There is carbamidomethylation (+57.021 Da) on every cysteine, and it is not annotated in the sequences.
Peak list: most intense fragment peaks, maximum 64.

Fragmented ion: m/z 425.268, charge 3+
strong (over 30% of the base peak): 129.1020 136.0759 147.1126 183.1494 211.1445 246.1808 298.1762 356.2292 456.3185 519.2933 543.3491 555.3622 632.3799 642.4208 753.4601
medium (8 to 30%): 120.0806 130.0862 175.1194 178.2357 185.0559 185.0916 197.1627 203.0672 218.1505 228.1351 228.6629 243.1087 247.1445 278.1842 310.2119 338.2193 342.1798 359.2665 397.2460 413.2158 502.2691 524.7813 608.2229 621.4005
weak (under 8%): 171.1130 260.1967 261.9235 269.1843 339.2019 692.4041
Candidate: KNIYLVSPIVK
Chance of being right: 99%
Calculated monoisotopic mass: 1272.7806 Da
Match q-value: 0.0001
Precursor neutral mass: 1272.782 Da
Residues the ladder does not order: K1-I3
Interpreted peaks: y1 at 147.11, y2 at 246.18, y3 at 359.27, y4 at 456.32, y4++ at 228.66, y5 at 543.35, y6 at 642.42, b3 at 356.23, b4 at 519.29, b5 at 632.38, y1-H2O at 129.10, y1-NH3 at 130.09, b3-H2O at 338.22, b3-NH3 at 339.20, b4-NH3 at 502.27, internal PI-CO at 183.15, internal SP at 185.09, internal PI at 211.14, internal NI at 228.14, internal SPI at 298.18, internal PIV at 310.21, internal LVSP at 397.25, Imm-Y at 136.08

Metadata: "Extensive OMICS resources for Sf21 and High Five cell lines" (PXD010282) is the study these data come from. Organisms in this study: Spodoptera frugiperda and Trichoplusia ni. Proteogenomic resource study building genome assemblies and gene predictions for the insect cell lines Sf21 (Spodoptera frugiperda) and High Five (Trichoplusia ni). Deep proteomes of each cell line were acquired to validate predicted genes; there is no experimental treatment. The sample: strain: High Five; material: cells; extract: tryptic peptides, high pH reversed-phase prefractionated; method: MaxQuant Andromeda peak list, HCD FTMS. The protein sample was treated with trypsin for digestion. Multiply charged fragments may be listed at their singly charged m/z, since the data were charge-deconvoluted.